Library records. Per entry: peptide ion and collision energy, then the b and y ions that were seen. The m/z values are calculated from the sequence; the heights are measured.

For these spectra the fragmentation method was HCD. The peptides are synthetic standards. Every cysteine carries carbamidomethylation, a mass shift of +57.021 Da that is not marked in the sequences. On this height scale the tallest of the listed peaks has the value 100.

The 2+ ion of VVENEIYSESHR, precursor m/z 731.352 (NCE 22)
175.119 10 y1
199.144 28 b2
312.178 7 y2
328.187 12 b3
399.210 14 y3
442.230 8 b4
510.741 1 y8++
528.253 9 y4
567.762 25 y9++
571.272 31 b5
615.284 40 y5
632.284 100 y10++
681.818 22 y11++
684.356 22 b6
778.348 85 y6
847.420 7 b7
891.432 41 y7
934.452 2 b8
1020.474 12 y8
1063.494 1 b9
1134.517 19 y9
1150.526 1 b10
1263.560 26 y10
1287.585 4 b11

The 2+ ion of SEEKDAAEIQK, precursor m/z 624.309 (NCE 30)
147.113 39 y1
217.082 63 b2
275.171 31 y2
346.124 20 b3
388.255 29 y3
430.685 9 b8++
451.751 31 y8++
474.219 5 b4
487.227 4 b9++
516.272 69 y9++
517.298 15 y4
580.793 8 y10++
588.335 23 y5
589.246 21 b5
659.372 39 y6
660.284 12 b6
731.321 17 b7
774.399 100 y7
860.363 55 b8
902.494 43 y8
973.447 39 b9
1031.537 32 y9
1101.506 17 b10

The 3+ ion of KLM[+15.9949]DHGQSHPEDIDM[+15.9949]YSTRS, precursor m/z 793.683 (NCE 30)
106.050 3 y1
242.186 5 b2
262.151 5 y2
363.199 5 y3
389.222 5 b3
413.697 3 b7++
450.231 10 y4
457.213 3 b8++
494.724 4 y8++
504.249 25 b4
525.743 56 b9++
574.269 4 b10++
613.294 13 y5
638.791 11 b11++
641.308 13 b5
665.285 100 y11++
696.304 36 b12++
698.329 5 b6
733.814 10 y12++
752.846 9 b13++
760.329 29 y6
810.360 24 b14++
826.388 10 b7
869.870 17 y15++
875.356 22 y7
913.420 12 b8
938.400 43 y16++
965.409 4 b16++
988.440 13 y8
995.913 12 y17++
1050.479 36 b9
1069.431 9 y18++
1103.467 17 y9
1232.510 8 y10
1329.563 27 y11

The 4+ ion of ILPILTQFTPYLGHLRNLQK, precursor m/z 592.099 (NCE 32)
147.113 12 y1
227.175 36 b2
324.228 12 b3
437.312 3 b4
446.926 29 y11+++
480.609 5 y12+++
483.286 4 y8++
502.298 3 y4
539.828 9 y9++
621.359 7 y10++
669.886 100 y11++
713.741 20 y18+++
720.410 15 y12++
793.944 14 y13++
857.973 5 y14++
908.497 16 y15++
965.039 16 y16++

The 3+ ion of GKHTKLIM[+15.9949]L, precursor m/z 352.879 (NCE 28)
132.102 99 y1
162.095 40 b3++
186.124 77 b2
212.619 5 b4++
276.666 17 b5++
279.137 19 y2
317.204 8 y5++
323.183 37 b3
333.208 28 b6++
389.750 100 b7++
424.230 18 b4
463.268 30 b8++
552.325 16 b5
665.409 41 b6
778.493 8 b7

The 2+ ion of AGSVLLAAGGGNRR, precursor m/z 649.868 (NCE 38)
129.066 8 b2
175.119 88 y1
216.098 73 b3
315.166 75 b4
331.220 9 y2
344.186 13 y7++
379.704 25 y8++
428.250 55 b5
436.246 37 y9++
492.789 42 y10++
502.284 2 y4
541.334 10 b6
542.323 15 y11++
559.306 10 y5
585.839 18 y12++
612.372 5 b7
614.349 15 y13++
616.327 36 y6
683.409 3 b8
687.365 50 y7
758.402 89 y8
854.473 100 b11
871.486 56 y9
984.570 27 y10
1124.617 12 b13

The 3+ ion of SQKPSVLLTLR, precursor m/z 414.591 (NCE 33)
175.119 32 y1
216.098 15 b2
288.203 14 y2
314.177 2 b6++
344.193 4 b3
389.251 72 y3
449.790 1 y8++
502.335 100 y4
513.837 2 y9++
528.278 7 b5
615.419 39 y5
627.346 31 b6
714.487 3 y6
740.430 9 b7
801.519 4 y7
898.572 7 y8

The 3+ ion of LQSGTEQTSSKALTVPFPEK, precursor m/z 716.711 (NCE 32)
147.113 9 y1
187.108 2 y3++
242.150 23 b2
309.168 1 y5++
329.182 6 b3
373.208 41 y3
520.277 6 y4
617.329 38 y5
652.366 2 y12++
716.398 100 y6
766.920 4 y14++
817.445 13 y7
831.441 3 y15++
910.475 11 y17++
930.529 2 y8
953.991 43 y18++
1001.567 7 y9
1018.021 2 y19++
1303.726 2 y12
1404.773 2 y13

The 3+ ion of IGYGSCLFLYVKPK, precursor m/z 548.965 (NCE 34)
147.113 49 y1
171.113 48 b2
244.166 100 y2
317.700 8 y5++
334.176 8 b3
372.261 56 y3
471.329 20 y4
584.333 8 y9++
627.849 12 y10++
634.392 68 y5
638.260 13 b6
656.360 23 y11++
737.892 16 y12++
747.476 55 y6
751.344 10 b7
766.403 38 y13++
894.545 42 y7
1007.629 18 y8
1167.659 10 y9
1311.713 10 y11